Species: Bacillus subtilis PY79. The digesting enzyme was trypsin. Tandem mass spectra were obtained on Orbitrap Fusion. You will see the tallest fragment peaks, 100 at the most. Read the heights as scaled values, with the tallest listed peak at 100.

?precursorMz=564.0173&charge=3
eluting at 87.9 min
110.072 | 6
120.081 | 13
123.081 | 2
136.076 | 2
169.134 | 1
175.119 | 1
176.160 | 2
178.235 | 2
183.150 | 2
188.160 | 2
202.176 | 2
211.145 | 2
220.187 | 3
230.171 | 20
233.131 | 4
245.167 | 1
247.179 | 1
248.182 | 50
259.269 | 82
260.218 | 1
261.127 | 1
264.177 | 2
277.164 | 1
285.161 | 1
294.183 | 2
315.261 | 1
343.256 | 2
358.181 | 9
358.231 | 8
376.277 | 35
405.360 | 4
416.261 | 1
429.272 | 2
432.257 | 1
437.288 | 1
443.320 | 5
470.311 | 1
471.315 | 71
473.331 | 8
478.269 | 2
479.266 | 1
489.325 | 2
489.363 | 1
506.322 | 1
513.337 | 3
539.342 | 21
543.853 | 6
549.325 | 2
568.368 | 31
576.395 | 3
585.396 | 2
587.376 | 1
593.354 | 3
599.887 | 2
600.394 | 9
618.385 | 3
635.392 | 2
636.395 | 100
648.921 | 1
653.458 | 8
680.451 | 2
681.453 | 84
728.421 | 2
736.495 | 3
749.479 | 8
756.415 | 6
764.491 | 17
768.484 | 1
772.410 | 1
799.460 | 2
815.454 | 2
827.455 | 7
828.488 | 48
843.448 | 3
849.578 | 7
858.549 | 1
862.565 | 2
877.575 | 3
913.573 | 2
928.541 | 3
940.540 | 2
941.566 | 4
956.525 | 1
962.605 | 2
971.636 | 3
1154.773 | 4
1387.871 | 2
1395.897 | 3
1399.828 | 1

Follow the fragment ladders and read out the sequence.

Charge 3+ and m/z 564.0173 put the neutral mass of the precursor at 1689.030 Da.

The y-ion series, read from the C-terminus, with a start of 19.018 (water plus a proton):
y1 376.277: +357.259 = K(+229.16)
y2 539.342: +163.065 = Y
y3 636.395: +97.053 = P
y4 749.479: +113.084 = L/I
y5 862.565: +113.086 = L/I
Delta mass, final y ion to intact peptide (MH+): 827.47 = residues not identified by this step

Series: b; read from: N-terminus; start: a proton (1.007):
b 358.231: +357.224 = possibly Q, or A + G, after taking off the terminal +229.16
b 471.315: +113.084 = L/I
b 568.368: +97.053 = P
b 681.453: +113.085 = L/I
b 828.488: +147.035 = M(+15.99)
b 941.566: +113.078 = L/I

What the steps support is <gap 357.224>LPLM[Oxidation]LLPYK[TMT6plex]; they leave the rest open. Mass does not tell L from I, so L stands for either.

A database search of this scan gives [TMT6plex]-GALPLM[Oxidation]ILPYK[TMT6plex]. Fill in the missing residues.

- [TMT6plex]-GA: calculated 357.222, observed 357.224
Calculated mass 1689.030 Da; observed 1689.030 Da.

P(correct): 99%
Peak assignments: imm. Y = 136.08, int LP-CO = 183.15, int LP = 211.15, tag ion = 230.17, int LM[Oxidation]-CO = 233.13, int LM[Oxidation] = 261.13, int PLM[Oxidation] = 358.18, b2 = 358.23, y1 = 376.28, a3 = 443.32, b3 = 471.32, y2 = 539.34, b4 = 568.37, y3-H2O = 618.39, y3 = 636.40, a5 = 653.46, b5 = 681.45, y4 = 749.48, b6-CH4SO = 764.49, b6 = 828.49, y5 = 862.57, b7-CH4SO = 877.58, a7 = 913.57, b7 = 941.57